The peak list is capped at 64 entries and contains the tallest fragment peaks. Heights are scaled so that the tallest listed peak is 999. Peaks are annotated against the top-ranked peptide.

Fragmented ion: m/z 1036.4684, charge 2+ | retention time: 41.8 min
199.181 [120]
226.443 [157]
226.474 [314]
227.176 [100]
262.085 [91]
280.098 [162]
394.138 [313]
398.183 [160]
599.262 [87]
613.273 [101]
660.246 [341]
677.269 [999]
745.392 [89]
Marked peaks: 280.098 = y2; 394.138 = y3; 677.269 = y5; 227.176 = b2; 262.085 = y2-18; 613.273 = y5-64; 660.246 = y5-17; 199.181 = a2; 398.183 = internal PWN
Likeliest peptide: LIASTGDSVTTYGEPWNM[Oxidation]N
Chance of being right: 0.60
Precursor neutral mass: 2070.922 Da

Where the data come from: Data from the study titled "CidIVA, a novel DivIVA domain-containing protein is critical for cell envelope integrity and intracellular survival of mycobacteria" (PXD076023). Experimental condition: organism: Mycobacterium smegmatis; material: cell lysate immunoprecipitate; treatment: anti-FLAG pull-down; time: 12 h growth. Cleaved with trypsin. Tandem mass spectra were obtained on orbitrap by means of HCD fragmentation.